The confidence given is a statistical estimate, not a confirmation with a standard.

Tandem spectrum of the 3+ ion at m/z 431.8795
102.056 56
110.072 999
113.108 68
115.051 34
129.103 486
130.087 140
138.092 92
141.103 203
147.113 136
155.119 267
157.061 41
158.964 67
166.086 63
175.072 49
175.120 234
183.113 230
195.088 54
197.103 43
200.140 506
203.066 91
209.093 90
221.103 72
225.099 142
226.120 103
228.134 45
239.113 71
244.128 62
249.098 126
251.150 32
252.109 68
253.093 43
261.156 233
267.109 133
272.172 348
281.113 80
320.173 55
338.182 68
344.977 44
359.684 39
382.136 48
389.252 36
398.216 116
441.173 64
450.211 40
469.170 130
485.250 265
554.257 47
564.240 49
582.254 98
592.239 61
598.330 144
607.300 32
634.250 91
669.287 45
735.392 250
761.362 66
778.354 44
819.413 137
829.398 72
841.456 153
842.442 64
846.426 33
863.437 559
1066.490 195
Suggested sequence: NLSDEHLSHNK (confidence 0.99)
Modified residues: none
Calculated mass: 1292.6109 Da
Mass error: +4.4 ppm
Intensity explained: 47%
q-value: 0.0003
Neutral mass: 1292.617 Da
Order taken from the database: N1-L2, S3-E5
Fragment matches:
102.056 56 E immonium
110.072 999 H immonium
113.108 68 unassigned
115.051 34 unassigned
129.103 486 y1-H2O+
130.087 140 y1-NH3+
138.092 92 unassigned
141.103 203 unassigned
147.113 136 y1+
155.119 267 unassigned
157.061 41 unassigned
158.964 67 unassigned
166.086 63 unassigned
175.072 49 unassigned
175.120 234 unassigned
183.113 230 unassigned
195.088 54 unassigned
197.103 43 unassigned
200.140 506 a2+
203.066 91 unassigned
209.093 90 unassigned
221.103 72 unassigned
225.099 142 unassigned
226.120 103 unassigned
228.134 45 b2+
239.113 71 unassigned
244.128 62 y2-NH3+
249.098 126 unassigned
251.150 32 unassigned
252.109 68 unassigned
253.093 43 unassigned
261.156 233 y2+
267.109 133 unassigned
272.172 348 unassigned
281.113 80 unassigned
320.173 55 int(HLS-H2O)
338.182 68 int(HLS)
344.977 44 unassigned
359.684 39 y6-NH3++
382.136 48 int(DEH)
389.252 36 unassigned
398.216 116 y3+
441.173 64 unassigned
450.211 40 unassigned
469.170 130 int(SDEH)
485.250 265 y4+
554.257 47 unassigned
564.240 49 unassigned
582.254 98 unassigned
592.239 61 unassigned
598.330 144 y5+
607.300 32 unassigned
634.250 91 unassigned
669.287 45 unassigned
735.392 250 y6+
761.362 66 unassigned
778.354 44 unassigned
819.413 137 unassigned
829.398 72 unassigned
841.456 153 unassigned
842.442 64 unassigned
846.426 33 y7-H2O+
863.437 559 unassigned
1066.490 195 y9+

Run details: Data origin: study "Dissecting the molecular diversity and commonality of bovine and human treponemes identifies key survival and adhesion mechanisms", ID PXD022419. Sample details: organism: Treponema sp. T19; material: cell pellet. The digest was prepared with trypsin. Data were collected on Q Exactive.